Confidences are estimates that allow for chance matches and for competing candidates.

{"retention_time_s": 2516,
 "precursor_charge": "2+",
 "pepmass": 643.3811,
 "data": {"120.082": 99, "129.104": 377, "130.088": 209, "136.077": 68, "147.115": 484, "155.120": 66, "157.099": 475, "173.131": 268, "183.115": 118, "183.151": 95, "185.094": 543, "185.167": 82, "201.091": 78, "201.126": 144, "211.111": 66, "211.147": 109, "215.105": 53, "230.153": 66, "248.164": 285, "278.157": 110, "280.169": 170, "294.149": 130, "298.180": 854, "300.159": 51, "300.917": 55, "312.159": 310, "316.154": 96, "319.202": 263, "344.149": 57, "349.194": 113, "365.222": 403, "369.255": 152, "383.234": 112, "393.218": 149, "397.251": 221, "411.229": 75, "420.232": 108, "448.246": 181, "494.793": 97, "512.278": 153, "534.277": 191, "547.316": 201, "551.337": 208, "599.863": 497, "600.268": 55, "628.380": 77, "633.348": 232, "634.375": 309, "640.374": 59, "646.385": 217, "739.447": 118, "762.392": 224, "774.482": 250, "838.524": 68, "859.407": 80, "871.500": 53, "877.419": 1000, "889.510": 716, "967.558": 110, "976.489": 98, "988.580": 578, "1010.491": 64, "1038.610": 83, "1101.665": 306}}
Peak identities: 147.115: y1+ | 248.164: y2+ | 319.202: y3+ | 448.246: y4+ | 547.316: y5+ | 646.385: y6+ | 774.482: y7+ | 889.510: y8+ | 988.580: y9+ | 494.793: y9++ | 1101.665: y10+ | 551.337: y10++ | 599.863: y11++ | 185.094: b2+ | 298.180: b3+ | 397.251: b4+ | 512.278: b5+ | 640.374: b6+ | 739.447: b7+ | 967.558: b9+ | 129.104: y1-H2O+ | 130.088: y1-NH3+ | 230.153: y2-H2O+ | 628.380: y6-H2O+ | 871.500: y8-H2O+ | 280.169: b3-H2O+ | 157.099: a2+ | 369.255: a4+ | 634.375: parent-H2O++ | 183.151: int PL-CO | 201.091: int EA | 211.147: int PL | 215.105: int VD | 300.159: int VEA
What it could be:
* SPLVDKVVEATK [99%]
Modified residues: none | Chemical formula: C57H100N14O19 | Error: +14.6 ppm | Matched intensity: 65% | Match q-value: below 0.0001 | Observed mass: 1284.748 Da | Order not shown by the fragments: none

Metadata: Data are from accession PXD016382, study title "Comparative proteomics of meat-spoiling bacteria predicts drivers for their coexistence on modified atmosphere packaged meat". Proteins were proteolysed with trypsin. Setup: Q Exactive HF-X, HCD.